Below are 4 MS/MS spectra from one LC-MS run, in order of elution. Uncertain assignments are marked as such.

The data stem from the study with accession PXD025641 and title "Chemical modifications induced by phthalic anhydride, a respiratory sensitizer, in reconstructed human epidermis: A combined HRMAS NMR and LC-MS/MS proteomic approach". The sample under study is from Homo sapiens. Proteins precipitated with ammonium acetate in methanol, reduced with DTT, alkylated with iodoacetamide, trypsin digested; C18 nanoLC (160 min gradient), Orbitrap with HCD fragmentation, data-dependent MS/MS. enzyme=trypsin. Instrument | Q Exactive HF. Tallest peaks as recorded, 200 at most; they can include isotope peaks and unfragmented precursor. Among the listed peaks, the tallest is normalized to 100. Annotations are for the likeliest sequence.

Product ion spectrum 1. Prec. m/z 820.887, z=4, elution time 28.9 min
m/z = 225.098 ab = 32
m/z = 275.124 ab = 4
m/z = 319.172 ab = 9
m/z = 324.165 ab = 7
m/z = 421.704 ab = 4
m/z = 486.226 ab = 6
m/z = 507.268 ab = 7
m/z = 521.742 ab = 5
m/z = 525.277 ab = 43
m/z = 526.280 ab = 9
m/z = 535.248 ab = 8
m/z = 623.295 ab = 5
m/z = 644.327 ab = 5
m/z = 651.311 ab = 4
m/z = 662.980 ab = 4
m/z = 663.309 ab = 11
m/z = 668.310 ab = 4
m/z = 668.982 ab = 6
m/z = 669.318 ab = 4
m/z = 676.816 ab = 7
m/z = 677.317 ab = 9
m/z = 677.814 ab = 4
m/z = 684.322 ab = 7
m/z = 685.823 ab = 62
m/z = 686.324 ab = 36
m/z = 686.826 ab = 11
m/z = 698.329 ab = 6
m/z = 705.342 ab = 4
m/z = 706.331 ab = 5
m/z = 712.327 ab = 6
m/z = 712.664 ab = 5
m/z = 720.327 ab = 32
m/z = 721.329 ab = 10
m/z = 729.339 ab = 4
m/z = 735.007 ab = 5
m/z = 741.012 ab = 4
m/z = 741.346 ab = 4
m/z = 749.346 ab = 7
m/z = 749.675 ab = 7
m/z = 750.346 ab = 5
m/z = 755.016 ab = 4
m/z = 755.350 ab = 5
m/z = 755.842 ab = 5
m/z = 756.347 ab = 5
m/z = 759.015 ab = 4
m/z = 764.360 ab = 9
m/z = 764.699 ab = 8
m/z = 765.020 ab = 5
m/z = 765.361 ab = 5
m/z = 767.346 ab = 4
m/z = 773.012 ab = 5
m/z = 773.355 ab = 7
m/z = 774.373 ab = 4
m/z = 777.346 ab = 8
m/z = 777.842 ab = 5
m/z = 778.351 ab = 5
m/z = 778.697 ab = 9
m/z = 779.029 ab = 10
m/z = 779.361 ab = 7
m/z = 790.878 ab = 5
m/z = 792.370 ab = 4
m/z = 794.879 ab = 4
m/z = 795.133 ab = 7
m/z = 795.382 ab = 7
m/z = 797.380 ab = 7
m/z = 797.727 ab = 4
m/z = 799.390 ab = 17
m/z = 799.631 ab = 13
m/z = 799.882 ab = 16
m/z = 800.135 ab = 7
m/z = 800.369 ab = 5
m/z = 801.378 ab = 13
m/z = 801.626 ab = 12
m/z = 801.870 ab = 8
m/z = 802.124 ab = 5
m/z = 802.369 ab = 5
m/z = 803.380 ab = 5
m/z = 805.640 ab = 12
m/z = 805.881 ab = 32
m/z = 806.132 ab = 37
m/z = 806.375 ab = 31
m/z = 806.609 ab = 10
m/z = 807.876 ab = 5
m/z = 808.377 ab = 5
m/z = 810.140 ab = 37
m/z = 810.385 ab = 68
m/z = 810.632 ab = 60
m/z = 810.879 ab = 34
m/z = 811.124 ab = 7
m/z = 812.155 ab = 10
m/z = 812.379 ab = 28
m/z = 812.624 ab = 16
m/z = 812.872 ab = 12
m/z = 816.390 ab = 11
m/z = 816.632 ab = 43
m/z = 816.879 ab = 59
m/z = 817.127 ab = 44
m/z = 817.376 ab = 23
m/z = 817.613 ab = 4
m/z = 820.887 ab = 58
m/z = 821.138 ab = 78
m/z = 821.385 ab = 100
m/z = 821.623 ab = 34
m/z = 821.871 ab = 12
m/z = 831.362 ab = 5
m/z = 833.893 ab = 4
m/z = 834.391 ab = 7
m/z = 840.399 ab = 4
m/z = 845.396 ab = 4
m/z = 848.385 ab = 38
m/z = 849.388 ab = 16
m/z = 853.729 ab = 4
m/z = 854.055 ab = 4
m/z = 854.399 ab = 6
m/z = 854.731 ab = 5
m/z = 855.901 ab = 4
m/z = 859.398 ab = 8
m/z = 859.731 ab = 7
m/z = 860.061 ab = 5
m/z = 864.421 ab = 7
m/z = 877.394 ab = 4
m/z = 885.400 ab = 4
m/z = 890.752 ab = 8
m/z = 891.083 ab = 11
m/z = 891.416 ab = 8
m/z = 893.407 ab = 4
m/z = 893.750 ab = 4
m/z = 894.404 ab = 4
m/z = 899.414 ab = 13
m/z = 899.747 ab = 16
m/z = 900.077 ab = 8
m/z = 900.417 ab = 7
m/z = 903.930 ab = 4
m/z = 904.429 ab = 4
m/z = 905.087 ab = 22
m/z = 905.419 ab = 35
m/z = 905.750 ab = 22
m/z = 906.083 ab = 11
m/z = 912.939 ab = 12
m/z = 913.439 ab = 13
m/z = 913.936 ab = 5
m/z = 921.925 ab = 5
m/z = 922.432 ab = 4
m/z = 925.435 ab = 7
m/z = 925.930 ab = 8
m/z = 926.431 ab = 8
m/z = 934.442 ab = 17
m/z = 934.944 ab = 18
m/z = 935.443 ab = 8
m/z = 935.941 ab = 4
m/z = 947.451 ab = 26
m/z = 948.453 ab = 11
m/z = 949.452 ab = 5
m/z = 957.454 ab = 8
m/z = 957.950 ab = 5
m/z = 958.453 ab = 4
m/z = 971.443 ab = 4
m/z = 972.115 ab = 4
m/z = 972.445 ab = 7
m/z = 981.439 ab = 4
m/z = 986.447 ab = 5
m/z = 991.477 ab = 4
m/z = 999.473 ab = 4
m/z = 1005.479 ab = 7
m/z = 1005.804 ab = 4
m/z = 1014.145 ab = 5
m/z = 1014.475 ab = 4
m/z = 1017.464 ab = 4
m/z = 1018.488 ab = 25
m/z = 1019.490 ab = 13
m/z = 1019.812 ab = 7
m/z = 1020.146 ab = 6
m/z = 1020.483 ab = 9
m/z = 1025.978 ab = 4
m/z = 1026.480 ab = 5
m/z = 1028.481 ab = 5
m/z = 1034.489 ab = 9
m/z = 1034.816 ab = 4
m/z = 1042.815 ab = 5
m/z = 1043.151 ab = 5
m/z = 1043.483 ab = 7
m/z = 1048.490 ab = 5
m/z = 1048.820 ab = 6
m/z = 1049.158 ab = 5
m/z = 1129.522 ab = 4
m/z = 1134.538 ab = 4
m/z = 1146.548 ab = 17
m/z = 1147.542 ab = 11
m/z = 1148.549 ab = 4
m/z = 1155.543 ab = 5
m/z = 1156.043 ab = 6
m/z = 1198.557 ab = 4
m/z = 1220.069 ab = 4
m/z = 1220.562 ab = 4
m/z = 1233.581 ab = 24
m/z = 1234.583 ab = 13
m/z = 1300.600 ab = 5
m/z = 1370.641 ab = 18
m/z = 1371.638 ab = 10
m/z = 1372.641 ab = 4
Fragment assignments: 319.172 [y3]; 535.248 [y5]; 663.309 [y6]; 720.327 [y7]; 848.385 [y8]; 947.451 [y9]; 1018.488 [y10]; 764.360 [y14++]; 807.876 [y15++]; 864.421 [y16++]; 921.925 [y17++]; 957.454 [y18++]; 1025.978 [y19++]; 684.322 [y19+++]; 1155.543 [y22++]; 1220.069 [y23++]; 859.398 [y24+++]; 905.087 [y25+++]; 225.098 [b2]; 324.165 [b3]; 831.362 [y8-NH3]; 1129.522 [y11-H2O]; 855.901 [y16-NH3++]; 912.939 [y17-H2O++]; 1017.464 [y19-NH3++]; 1146.548 [y22-H2O++]; 1300.600 [b24-NH3++]; 721.329 [y7 isotope]; 808.377 [y15++ isotope]; 849.388 [y8 isotope]; 859.731 [y24+++ isotope]; 860.061 [y24+++ 2nd isotope]; 905.419 [y25+++ isotope]; 905.750 [y25+++ 2nd isotope]; 906.083 [y25+++ 3rd isotope]; 913.439 [y17-H2O++ isotope]; 913.936 [y17-H2O++ 2nd isotope]; 922.432 [y17++ isotope]; 948.453 [y9 isotope]; 949.452 [y9 2nd isotope]; 957.950 [y18++ isotope]; 958.453 [y18++ 2nd isotope]; 1019.490 [y10 isotope]; 1026.480 [y19++ isotope]; 1156.043 [y22++ isotope]; 1220.562 [y23++ isotope]
Putative IDs:
- HSVSRHHEASTHADISRHSQ[Deamidated]AVQGQSEGSR at M+1 [tentative]
- HSVSRHHEASTHADISRHSQAVQGQSEGSR at M+2 [tentative]
A deamidated peptide is hard to tell from a heavier isotope of the unmodified one.
Neutral mass: 3279.519 Da (M+1 peak)

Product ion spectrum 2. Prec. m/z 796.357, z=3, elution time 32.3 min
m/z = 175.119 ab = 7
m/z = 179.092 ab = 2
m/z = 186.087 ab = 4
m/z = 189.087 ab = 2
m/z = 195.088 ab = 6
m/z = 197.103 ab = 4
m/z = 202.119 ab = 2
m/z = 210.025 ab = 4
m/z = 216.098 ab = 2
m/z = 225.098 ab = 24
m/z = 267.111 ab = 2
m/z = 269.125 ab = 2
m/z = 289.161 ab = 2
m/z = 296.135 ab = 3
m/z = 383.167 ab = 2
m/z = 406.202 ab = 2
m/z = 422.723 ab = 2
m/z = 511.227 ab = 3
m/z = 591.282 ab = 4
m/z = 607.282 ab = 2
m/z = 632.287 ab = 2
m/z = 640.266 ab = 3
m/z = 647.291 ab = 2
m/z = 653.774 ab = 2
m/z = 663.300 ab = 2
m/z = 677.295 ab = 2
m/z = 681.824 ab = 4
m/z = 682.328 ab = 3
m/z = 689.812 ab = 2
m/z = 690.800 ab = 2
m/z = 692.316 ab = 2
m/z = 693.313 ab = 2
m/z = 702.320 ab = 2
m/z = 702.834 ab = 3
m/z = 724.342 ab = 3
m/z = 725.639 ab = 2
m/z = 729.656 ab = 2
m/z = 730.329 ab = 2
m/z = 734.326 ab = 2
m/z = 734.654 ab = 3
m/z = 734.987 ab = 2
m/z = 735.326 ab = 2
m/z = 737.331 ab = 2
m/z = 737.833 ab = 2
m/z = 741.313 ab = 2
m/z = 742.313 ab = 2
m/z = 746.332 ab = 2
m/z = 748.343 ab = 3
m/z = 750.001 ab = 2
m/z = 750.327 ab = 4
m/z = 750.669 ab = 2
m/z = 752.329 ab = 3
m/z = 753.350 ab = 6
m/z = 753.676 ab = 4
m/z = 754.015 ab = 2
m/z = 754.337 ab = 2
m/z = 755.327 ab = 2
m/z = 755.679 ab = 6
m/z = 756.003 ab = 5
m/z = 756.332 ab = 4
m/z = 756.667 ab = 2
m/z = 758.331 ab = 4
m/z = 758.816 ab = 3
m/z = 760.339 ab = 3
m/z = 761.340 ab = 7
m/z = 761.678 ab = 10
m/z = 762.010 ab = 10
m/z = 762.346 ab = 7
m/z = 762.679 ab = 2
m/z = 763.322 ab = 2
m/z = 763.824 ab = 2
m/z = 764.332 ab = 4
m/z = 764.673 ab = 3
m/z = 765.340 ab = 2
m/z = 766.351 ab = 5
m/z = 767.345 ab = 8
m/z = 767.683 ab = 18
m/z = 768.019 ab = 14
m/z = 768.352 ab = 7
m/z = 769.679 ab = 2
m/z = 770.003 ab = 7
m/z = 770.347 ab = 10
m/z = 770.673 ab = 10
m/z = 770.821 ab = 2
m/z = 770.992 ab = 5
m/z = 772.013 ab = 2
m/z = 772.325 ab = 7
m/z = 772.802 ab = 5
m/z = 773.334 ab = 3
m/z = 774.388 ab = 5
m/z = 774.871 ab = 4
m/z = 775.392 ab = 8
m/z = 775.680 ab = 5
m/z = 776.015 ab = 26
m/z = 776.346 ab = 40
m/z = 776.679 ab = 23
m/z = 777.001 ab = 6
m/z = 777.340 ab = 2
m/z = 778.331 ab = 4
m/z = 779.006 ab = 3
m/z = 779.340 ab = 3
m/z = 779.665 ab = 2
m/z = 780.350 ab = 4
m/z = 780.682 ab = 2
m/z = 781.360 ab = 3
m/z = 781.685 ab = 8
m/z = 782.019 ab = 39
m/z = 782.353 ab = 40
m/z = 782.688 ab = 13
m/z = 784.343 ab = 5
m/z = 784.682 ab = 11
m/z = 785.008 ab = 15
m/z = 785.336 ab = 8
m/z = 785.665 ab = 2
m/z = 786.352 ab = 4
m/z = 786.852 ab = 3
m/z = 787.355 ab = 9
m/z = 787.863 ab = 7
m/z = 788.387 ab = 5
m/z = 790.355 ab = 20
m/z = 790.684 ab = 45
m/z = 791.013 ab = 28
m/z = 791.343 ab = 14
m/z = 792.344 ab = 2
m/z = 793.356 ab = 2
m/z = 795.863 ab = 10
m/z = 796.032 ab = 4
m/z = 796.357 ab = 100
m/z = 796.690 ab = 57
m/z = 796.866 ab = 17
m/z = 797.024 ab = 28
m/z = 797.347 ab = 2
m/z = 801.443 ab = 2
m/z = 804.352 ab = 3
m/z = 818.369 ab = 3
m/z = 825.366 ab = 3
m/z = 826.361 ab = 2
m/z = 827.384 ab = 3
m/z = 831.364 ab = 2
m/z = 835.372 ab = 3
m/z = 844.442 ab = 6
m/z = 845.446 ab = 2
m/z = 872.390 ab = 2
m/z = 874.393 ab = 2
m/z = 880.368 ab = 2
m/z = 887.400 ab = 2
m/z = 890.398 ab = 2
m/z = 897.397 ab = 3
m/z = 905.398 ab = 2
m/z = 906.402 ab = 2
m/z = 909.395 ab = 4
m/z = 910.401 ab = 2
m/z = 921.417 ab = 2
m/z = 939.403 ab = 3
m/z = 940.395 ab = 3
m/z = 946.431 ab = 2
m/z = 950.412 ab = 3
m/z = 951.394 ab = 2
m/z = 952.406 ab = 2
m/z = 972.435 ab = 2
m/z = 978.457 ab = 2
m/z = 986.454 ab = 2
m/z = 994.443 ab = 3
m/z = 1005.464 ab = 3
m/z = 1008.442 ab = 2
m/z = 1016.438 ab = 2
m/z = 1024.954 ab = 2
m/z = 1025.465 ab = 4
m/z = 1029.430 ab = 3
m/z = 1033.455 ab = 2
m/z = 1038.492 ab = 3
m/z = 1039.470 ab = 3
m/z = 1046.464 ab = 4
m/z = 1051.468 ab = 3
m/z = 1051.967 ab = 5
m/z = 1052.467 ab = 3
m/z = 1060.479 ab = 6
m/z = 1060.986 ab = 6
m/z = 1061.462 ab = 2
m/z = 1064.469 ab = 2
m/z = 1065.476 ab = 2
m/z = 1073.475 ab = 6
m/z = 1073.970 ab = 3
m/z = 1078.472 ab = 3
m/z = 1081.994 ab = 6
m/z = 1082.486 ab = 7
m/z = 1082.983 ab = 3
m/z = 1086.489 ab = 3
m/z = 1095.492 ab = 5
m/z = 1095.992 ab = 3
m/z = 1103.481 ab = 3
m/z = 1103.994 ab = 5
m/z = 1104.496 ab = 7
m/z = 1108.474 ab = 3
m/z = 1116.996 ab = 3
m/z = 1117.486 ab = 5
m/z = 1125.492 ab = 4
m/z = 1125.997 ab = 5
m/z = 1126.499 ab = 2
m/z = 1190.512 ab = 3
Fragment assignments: 175.119 [y1]; 693.313 [y6]; 780.350 [y7]; 909.395 [y8]; 1046.464 [y9]; 1103.481 [y10]; 1190.512 [y11]; 767.345 [y14++]; 734.654 [y21+++]; 804.352 [b16++]; 905.398 [b18++]; 763.322 [y7-NH3]; 1029.430 [y9-NH3]; 758.331 [y14-H2O++]; 758.816 [y14-NH3++]; 787.355 [y15-NH3++]; 940.395 [b19-NH3++]; 790.355 [precursor-H2O+++]; 790.684 [precursor-NH3+++]; 796.357 [precursor+++]; 383.167 [TSGH internal]; 734.987 [y21+++ isotope]; 735.326 [y21+++ 2nd isotope]; 781.360 [y7 isotope]; 787.863 [y15-NH3++ isotope]; 791.013 [precursor-NH3+++ isotope]; 791.343 [precursor-NH3+++ 2nd isotope]; 796.690 [precursor+++ isotope]; 797.024 [precursor+++ 2nd isotope]; 910.401 [y8 isotope]
Putative IDs:
- KGHGGLSC[Carbamidomethyl]GLETSGHESN[Deamidated]STQSR [fair]
Neutral mass: 2386.049 Da

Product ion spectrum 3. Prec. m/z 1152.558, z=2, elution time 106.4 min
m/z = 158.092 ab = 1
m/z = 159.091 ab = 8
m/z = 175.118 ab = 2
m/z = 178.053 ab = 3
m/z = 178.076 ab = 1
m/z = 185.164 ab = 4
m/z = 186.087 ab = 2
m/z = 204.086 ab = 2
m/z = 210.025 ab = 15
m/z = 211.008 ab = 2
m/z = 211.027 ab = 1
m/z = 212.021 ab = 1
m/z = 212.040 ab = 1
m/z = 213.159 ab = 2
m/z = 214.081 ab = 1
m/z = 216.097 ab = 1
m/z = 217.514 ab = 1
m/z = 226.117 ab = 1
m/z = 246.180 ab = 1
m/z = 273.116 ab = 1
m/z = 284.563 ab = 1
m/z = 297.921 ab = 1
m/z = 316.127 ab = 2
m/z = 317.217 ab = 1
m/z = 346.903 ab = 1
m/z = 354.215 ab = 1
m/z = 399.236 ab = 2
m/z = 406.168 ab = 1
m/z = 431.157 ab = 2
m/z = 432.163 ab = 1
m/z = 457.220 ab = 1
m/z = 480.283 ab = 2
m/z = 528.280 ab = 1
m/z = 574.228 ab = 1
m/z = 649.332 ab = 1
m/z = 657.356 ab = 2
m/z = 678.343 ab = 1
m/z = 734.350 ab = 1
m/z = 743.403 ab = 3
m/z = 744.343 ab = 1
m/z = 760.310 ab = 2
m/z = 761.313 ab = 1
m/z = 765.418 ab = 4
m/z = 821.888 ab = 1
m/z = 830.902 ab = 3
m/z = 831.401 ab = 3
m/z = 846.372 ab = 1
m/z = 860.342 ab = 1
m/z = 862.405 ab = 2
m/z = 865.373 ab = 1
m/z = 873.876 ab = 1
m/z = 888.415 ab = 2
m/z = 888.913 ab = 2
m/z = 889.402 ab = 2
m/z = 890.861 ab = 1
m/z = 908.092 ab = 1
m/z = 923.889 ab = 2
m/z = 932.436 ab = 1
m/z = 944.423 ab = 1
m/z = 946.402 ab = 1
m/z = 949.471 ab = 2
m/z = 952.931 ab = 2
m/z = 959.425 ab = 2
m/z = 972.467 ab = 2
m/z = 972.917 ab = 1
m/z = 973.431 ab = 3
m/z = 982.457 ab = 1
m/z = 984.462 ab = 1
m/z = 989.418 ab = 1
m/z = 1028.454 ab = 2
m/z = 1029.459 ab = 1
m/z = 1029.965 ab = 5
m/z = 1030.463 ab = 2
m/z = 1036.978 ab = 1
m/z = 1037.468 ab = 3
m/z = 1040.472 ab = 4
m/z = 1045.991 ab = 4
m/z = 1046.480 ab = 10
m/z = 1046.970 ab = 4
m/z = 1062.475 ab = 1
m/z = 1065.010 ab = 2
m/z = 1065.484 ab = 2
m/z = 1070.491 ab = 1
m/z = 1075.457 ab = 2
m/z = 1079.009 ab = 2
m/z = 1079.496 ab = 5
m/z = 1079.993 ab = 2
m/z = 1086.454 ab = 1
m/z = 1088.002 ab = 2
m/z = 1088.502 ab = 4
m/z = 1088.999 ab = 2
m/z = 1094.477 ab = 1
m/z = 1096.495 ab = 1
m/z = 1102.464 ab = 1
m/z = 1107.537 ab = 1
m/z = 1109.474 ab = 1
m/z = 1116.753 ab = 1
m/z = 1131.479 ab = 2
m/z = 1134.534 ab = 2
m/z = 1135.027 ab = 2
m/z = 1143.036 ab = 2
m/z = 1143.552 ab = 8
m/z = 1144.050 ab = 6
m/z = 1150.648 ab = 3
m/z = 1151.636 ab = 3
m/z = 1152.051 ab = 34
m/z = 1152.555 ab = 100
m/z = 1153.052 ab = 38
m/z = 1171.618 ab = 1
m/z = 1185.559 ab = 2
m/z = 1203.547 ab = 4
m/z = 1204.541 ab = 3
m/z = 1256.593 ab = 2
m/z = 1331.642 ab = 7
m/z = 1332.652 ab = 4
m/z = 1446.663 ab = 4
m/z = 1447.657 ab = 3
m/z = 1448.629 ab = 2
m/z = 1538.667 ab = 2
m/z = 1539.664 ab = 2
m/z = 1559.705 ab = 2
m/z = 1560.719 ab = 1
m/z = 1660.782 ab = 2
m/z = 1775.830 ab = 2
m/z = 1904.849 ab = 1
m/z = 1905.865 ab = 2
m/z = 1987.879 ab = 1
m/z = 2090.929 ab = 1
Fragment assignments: 246.180 [y2]; 317.217 [y3]; 480.283 [y4]; 765.418 [y6]; 1040.472 [y8]; 1203.547 [y9]; 1331.642 [y10]; 1446.663 [y11]; 1660.782 [y13]; 830.902 [y13++]; 1775.830 [y14]; 888.415 [y14++]; 1904.849 [y15]; 952.931 [y15++]; 2090.929 [y16]; 1045.991 [y16++]; 213.159 [b2]; 399.236 [b3]; 528.280 [b4]; 744.343 [b6]; 972.467 [b8]; 1538.667 [b12]; 1079.009 [b17++]; 1185.559 [y9-H2O]; 821.888 [y13-H2O++]; 944.423 [y15-NH3++]; 1036.978 [y16-H2O++]; 1037.468 [y16-NH3++]; 1070.491 [b17-NH3++]; 185.164 [a2]; 1143.036 [precursor-H2O++]; 1143.552 [precursor-NH3++]; 1152.051 [precursor++]; 431.157 [WED internal]; 432.163 [C[Carbamidomethyl]DR internal]; 159.091 [immonium W]; 831.401 [y13++ isotope]; 888.913 [y14++ isotope]; 1144.050 [precursor-NH3++ isotope]; 1152.555 [precursor++ isotope]; 1153.052 [precursor++ 2nd isotope]; 1204.541 [y9 isotope]; 1332.652 [y10 isotope]; 1447.657 [y11 isotope]; 1539.664 [b12 isotope]; 1905.865 [y15 isotope]
Putative IDs:
- LVWEDTLDKYC[Carbamidomethyl]DREYAVK at M+1 [firm]
Chemical formula: C103H155N25O33S; Matched intensity: 65%; Bond coverage: 14 of 17; Neutral mass: 2303.101 Da (M+1 peak); Residues the ladder does not order: L1-V2, C11-D12, R13-E14

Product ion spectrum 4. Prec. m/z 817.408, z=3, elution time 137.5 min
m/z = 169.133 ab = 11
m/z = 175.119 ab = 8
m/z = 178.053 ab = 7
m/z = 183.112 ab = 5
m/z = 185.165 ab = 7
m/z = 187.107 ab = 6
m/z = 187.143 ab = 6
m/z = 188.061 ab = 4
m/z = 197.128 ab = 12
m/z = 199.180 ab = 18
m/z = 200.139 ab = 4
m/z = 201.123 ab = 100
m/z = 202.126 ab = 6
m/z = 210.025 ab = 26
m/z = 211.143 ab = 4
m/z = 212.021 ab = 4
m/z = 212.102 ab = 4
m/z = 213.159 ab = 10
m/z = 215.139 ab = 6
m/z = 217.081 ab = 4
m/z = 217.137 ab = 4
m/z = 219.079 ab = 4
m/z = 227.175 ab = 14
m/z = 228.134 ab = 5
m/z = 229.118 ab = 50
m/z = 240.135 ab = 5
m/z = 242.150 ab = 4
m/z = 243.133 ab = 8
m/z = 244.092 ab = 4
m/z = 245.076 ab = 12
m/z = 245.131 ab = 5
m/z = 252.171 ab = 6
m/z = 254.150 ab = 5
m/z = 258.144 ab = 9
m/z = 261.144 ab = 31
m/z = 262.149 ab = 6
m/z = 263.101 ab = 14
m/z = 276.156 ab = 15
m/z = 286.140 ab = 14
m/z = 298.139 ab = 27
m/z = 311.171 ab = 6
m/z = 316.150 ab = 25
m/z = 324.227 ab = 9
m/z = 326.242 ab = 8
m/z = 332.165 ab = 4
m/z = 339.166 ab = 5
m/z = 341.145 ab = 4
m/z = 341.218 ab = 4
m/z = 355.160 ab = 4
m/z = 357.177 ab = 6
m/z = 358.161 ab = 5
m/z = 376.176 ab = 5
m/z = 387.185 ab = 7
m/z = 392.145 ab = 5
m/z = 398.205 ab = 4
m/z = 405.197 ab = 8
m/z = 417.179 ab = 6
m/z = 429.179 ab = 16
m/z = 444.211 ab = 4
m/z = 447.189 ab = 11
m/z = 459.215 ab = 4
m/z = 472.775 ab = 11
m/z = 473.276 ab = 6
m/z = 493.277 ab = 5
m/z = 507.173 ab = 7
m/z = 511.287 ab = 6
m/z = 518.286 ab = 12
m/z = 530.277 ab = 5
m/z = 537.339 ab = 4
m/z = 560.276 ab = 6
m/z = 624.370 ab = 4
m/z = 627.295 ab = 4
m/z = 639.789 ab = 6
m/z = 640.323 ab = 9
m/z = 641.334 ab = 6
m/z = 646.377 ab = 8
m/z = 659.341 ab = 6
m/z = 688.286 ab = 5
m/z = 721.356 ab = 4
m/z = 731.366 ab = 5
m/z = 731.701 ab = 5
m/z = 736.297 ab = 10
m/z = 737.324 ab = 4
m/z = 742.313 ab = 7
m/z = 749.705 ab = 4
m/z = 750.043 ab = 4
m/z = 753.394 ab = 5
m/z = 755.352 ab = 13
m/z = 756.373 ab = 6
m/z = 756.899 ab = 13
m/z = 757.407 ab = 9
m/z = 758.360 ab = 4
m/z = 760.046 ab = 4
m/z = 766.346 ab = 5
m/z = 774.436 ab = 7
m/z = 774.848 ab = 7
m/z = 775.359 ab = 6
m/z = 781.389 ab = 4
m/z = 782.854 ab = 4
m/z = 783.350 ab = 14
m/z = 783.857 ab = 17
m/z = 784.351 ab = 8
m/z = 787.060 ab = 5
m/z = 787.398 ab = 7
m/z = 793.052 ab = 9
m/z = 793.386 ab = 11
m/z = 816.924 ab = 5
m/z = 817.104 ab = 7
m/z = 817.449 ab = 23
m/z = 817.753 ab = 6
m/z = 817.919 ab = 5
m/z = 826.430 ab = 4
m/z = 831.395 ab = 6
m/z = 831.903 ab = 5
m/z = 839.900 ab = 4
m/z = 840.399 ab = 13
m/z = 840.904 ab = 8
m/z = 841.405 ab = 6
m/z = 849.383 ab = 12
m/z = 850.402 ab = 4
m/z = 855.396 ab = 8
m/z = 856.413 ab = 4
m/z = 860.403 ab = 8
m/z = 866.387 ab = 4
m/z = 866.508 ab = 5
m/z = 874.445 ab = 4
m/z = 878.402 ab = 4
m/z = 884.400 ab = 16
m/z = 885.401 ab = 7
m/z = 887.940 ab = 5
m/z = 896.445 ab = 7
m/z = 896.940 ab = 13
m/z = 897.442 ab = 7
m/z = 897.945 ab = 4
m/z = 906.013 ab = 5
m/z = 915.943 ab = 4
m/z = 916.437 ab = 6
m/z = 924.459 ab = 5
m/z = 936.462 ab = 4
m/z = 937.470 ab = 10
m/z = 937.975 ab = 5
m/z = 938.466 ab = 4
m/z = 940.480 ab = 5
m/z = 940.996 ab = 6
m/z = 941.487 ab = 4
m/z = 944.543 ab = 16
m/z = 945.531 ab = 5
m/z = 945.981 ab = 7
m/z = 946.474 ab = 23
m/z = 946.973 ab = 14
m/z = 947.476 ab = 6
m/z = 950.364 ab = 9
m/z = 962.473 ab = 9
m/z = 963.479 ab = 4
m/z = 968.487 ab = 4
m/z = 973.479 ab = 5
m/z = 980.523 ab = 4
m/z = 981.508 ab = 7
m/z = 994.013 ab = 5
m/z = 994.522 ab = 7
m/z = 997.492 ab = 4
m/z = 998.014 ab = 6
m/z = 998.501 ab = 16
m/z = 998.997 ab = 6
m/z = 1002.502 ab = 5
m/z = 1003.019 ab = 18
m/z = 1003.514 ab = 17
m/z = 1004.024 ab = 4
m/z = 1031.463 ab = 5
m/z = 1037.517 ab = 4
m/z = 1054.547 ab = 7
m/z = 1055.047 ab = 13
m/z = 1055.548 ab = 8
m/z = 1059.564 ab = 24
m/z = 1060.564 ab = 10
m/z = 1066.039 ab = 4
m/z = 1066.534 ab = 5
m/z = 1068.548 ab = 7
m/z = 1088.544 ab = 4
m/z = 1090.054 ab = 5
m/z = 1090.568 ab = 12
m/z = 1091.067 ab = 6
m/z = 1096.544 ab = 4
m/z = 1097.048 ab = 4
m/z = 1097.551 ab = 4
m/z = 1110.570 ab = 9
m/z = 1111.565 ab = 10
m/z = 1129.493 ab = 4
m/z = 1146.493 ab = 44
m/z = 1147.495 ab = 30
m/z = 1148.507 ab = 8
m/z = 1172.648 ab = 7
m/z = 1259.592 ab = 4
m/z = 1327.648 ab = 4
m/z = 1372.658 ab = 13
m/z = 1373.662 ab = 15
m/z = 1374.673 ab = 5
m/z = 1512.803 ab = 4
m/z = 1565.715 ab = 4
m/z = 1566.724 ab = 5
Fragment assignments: 276.156 [y2]; 405.197 [y3]; 518.286 [y4]; 646.377 [y5]; 774.436 [y6]; 944.543 [y8]; 472.775 [y8++]; 1059.564 [y9]; 1172.648 [y10]; 1565.715 [y13]; 783.350 [y13++]; 839.900 [y14++]; 896.445 [y15++]; 945.981 [y16++]; 1002.502 [y17++]; 1111.565 [y19++]; 229.118 [b2]; 316.150 [b3]; 447.189 [b4]; 560.276 [b5]; 659.341 [b6]; 258.144 [y2-H2O]; 387.185 [y3-H2O]; 774.848 [y13-NH3++]; 831.395 [y14-NH3++]; 887.940 [y15-NH3++]; 937.470 [y16-NH3++]; 994.013 [y17-NH3++]; 298.139 [b3-H2O]; 429.179 [b4-H2O]; 1373.662 [b12-H2O]; 201.123 [a2]; 286.140 [IDG internal]; 324.227 [LLP internal]; 326.242 [IVL internal]; 332.165 [LSM internal]; 202.126 [a2 isotope]; 473.276 [y8++ isotope]; 783.857 [y13++ isotope]; 831.903 [y14-NH3++ isotope]; 896.940 [y15++ isotope]; 897.442 [y15++ 2nd isotope]; 897.945 [y15++ 3rd isotope]; 937.975 [y16-NH3++ isotope]; 994.522 [y17-NH3++ isotope]; 1060.564 [y9 isotope]; 1374.673 [b12-H2O isotope]; 1566.724 [y13 isotope]
Putative IDs:
- DLSMIVLLPNEIDGLQKLEEK plus an iron(III) ion in place of three protons (+52.911 Da), site not determined [good]
Neutral mass: 2449.202 Da